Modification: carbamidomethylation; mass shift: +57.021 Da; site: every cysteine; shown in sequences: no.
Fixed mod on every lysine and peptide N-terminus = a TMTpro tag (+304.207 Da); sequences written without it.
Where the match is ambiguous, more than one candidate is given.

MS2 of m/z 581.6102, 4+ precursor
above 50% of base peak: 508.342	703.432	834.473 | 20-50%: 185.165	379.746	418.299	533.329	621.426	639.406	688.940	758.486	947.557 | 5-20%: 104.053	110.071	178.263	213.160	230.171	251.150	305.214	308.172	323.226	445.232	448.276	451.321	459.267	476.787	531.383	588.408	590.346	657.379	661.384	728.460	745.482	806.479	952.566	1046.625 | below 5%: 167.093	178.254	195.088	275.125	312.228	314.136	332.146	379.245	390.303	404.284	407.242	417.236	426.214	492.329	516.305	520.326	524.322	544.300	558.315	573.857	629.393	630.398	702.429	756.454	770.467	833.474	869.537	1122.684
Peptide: LLGN[Deamidated]MIVIVLGHHLGK
Reliability: 0.99
Modifications: deamidation on N4 | Share of listed intensity explained: 83% | Backbone bonds with an ion: 14 of 15 | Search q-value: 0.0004 | Measured neutral mass: 2322.412 Da | Order not shown by the fragments: I8-V9
Fragment assignments:
* 451.321 = y1
* 508.342 = y2
* 621.426 = y3
* 758.486 = y4
* 379.746 = y4(2+)
* 448.276 = y5(2+)
* 952.566 = y6
* 476.787 = y6(2+)
* 533.329 = y7(2+)
* 639.406 = y9(2+)
* 688.940 = y10(2+)
* 745.482 = y11(2+)
* 418.299 = b1
* 531.383 = b2
* 588.408 = b3
* 703.432 = b4
* 834.473 = b5
* 947.557 = b6
* 1046.625 = b7
* 390.303 = a1
* 806.479 = a5
* 167.093 = int(GH-CO)
* 185.165 = int(IV-CO)
* 195.088 = int(GH)
* 213.160 = int(IV)
* 251.150 = int(HL)
* 275.125 = int(HH)
* 308.172 = int(LGH)
* 312.228 = int(VIV)
* 332.146 = int(GHH)
* 407.242 = int(VLGH)
* 445.232 = int(LGHH)
* 104.053 = imm. M
* 110.071 = imm. H
* 305.214 = intact tag

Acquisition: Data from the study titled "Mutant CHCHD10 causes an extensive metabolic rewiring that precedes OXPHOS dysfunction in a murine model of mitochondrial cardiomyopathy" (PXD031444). The sample is from Mus musculus. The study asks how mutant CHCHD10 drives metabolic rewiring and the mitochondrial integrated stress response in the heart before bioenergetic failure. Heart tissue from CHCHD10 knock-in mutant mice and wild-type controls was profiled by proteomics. Conditions of this sample: material: heart. Digestion enzyme: trypsin. The measurements used Orbitrap Fusion Lumos as the mass spectrometer and HCD for fragmentation.